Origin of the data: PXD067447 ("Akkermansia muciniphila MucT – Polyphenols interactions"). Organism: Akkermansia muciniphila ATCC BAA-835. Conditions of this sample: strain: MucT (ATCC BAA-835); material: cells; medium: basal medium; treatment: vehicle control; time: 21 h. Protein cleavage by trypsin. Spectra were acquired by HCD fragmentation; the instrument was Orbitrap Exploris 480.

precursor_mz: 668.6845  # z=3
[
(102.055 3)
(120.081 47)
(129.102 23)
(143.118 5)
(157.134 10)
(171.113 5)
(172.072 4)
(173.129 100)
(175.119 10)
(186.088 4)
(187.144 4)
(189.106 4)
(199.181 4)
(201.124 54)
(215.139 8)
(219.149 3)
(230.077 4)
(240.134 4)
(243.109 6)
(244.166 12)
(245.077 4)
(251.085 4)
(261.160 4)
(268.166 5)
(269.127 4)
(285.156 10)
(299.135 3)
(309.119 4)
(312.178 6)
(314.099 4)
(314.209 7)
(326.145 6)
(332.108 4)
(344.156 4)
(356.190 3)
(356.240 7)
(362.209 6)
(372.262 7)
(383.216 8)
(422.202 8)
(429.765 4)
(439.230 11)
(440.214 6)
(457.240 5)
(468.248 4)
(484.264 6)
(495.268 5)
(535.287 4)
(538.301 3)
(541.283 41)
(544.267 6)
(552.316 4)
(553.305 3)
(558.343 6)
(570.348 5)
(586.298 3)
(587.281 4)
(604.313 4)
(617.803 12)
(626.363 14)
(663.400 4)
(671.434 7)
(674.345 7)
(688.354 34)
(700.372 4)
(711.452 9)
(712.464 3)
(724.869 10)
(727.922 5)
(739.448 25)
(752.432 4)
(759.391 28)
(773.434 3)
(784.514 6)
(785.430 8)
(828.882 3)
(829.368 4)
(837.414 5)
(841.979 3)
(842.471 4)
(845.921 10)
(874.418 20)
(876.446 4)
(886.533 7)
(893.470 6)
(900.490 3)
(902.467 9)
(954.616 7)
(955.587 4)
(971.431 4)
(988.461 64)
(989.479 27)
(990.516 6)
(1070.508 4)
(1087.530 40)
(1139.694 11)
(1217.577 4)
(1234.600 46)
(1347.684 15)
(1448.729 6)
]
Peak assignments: a2 (173.129), y9 (988.461), b2 (201.124), immonium F (120.081), y11 (1234.600), y5 (541.283), y10 (1087.530), y6 (688.354), y7 (759.391), y8 (874.418), y12 (1347.684), y11^2 (617.803), y1 (175.119), y13^2 (724.869), y16^2 (845.921), LGN internal (285.156), y17^2 (902.467), TL internal (215.139), y3 (383.216), y12^2 (674.345), b3 (314.209), y2 (312.178), y4 (484.264), y10^2 (544.267), y13 (1448.729), TLF internal (362.209), GNA internal (243.109), LG-CO internal (143.118), y16-NH3^2 (837.414), LG internal (171.113), LF internal (261.160), GN internal (172.072), GNAT internal (344.156), y11-NH3 (1217.577), b5-NH3 (468.248), y10-NH3 (1070.508), y9-NH3 (971.431), ND internal (230.077), TL-CO internal (187.144), NA internal (186.088), b8-H2O (752.432), b9-NH3 (900.490), b6-H2O (538.301)
Assignment: SLLGNATLFVNDAFGTAHR (near certain)
Formula: C89H138N26O27
Calculated monoisotopic mass: 2003.0225 Da
Precursor error: +4.6 ppm
Backbone bonds with an ion: 15 of 18
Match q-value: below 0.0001
Protein's organism: Akkermansia muciniphila
Residues whose order the peaks leave open: S1-L2, G4-A6